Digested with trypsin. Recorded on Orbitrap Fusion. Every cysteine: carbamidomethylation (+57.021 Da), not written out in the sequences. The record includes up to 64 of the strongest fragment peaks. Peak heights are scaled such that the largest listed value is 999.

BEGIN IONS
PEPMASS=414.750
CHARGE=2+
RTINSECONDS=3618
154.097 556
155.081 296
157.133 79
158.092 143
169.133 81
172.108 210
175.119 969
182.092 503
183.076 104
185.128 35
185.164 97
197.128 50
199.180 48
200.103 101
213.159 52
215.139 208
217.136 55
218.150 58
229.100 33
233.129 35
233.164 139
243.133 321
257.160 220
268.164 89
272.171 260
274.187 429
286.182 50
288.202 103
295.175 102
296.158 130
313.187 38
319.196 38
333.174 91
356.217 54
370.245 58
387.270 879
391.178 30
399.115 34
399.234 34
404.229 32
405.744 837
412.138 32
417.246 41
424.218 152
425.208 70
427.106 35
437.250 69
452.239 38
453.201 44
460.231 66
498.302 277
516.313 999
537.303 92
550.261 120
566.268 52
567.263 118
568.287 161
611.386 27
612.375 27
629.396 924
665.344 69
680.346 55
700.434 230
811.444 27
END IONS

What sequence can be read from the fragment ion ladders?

Precursor m/z = 414.750, charge = 2+, neutral mass = 827.485 Da.

y ladder as read from the C-terminus, with water plus a proton (19.018) as the base:
y1 175.119: +156.101 = R
y2 274.187: +99.068 = V
y3 387.270: +113.083 = L/I
y4 516.313: +129.043 = E
y5 629.396: +113.083 = L/I
y6 700.434: +71.038 = A
From the final y ion to the whole peptide (MH+): 128.06 = Q

b ions read from the N-terminal end; the starting point is a proton (1.007):
b2 200.103: +199.096 = a gap that may be A + Q (this step gives no order)
b3 313.187: +113.084 = L/I

The match is QALEIVR (calculated mass 827.487 Da). The mass differences alone cannot distinguish L from I.

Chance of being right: 0.99
Matched peaks: 157.133 -> internal AL-CO; 158.092 -> y1-NH3; 172.108 -> a2; 175.119 -> y1; 182.092 -> b2-H2O; 183.076 -> b2-NH3; 185.128 -> internal AL; 185.164 -> internal IV-CO; 200.103 -> b2; 213.159 -> internal IV; 215.139 -> internal LE-CO; 243.133 -> internal LE; 257.160 -> y2-NH3; 274.187 -> y2; 295.175 -> b3-H2O; 296.158 -> b3-NH3; 313.187 -> b3; 356.217 -> internal LEI; 370.245 -> y3-NH3; 387.270 -> y3; 405.744 -> precursor-H2O^2; 424.218 -> b4-H2O; 498.302 -> y4-H2O; 516.313 -> y4; 537.303 -> b5-H2O; 611.386 -> y5-H2O; 612.375 -> y5-NH3; 629.396 -> y5; 700.434 -> y6